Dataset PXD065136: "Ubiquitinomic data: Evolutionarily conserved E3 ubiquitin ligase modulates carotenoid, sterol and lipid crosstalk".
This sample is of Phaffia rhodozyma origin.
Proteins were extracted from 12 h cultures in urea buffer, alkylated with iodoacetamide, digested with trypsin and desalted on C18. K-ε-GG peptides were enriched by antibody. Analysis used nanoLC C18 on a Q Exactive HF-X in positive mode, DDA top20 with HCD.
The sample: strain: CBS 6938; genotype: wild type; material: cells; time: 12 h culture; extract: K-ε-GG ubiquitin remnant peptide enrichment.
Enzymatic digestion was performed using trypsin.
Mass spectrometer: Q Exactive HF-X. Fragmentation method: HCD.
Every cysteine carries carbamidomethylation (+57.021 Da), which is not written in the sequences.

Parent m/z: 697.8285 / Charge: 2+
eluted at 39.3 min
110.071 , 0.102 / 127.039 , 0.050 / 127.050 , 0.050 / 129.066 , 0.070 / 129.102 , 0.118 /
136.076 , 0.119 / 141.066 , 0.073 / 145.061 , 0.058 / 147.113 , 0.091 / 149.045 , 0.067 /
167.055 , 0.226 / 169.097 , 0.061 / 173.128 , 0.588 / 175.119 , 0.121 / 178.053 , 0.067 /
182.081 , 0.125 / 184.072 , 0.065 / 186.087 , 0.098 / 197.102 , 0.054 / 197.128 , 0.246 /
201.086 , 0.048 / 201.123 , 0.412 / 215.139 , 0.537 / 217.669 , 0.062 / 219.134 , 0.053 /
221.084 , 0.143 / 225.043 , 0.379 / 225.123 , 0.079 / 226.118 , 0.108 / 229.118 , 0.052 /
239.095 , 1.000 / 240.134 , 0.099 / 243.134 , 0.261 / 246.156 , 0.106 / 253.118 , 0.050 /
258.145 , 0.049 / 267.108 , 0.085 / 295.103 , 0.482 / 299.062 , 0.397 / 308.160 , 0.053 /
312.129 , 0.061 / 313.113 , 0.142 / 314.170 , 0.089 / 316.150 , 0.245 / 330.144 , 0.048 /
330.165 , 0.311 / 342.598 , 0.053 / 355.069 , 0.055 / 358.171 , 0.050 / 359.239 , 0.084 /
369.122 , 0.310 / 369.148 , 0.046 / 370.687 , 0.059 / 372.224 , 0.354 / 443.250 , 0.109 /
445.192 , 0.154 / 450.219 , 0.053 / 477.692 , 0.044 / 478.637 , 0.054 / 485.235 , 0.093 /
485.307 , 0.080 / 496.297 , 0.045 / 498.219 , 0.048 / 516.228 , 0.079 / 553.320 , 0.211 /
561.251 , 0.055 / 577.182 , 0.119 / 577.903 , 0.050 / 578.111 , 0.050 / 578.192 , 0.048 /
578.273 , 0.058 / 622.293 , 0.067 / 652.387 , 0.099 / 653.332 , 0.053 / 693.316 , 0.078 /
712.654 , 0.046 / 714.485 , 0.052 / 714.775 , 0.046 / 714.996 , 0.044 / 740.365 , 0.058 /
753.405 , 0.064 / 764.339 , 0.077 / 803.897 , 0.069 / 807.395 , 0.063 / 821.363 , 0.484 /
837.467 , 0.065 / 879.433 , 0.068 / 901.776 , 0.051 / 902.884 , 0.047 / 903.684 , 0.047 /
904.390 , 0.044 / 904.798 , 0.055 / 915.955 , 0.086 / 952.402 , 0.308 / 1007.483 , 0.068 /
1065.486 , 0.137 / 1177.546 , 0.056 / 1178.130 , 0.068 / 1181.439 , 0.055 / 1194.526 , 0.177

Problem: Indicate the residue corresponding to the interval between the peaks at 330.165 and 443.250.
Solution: The step is 113.085; leucine or isoleucine (L/I) has residue mass 113.084 and matches it.

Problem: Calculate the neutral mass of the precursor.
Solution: Evaluating 2 × (m/z − 1.00728) gives 1393.642 Da.

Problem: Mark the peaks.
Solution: 129.102 y1-18, 147.113 y1, 173.128 a2, 201.123 b2, 258.145 y2-18, 330.165 b3, 443.250 b4, 450.219 y4, 561.251 y5-17, 578.273 y5, 764.339 y7, 821.363 y8, 952.402 y9, 1065.486 y10, 1194.526 y11

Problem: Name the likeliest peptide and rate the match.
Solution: {"TVELMGADQSSEK": "confident, 99%"}

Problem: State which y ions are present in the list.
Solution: y1, y4, y5, y7, y8, y9, y10 and y11.

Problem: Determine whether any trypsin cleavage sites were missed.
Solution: Missed cleavages: none.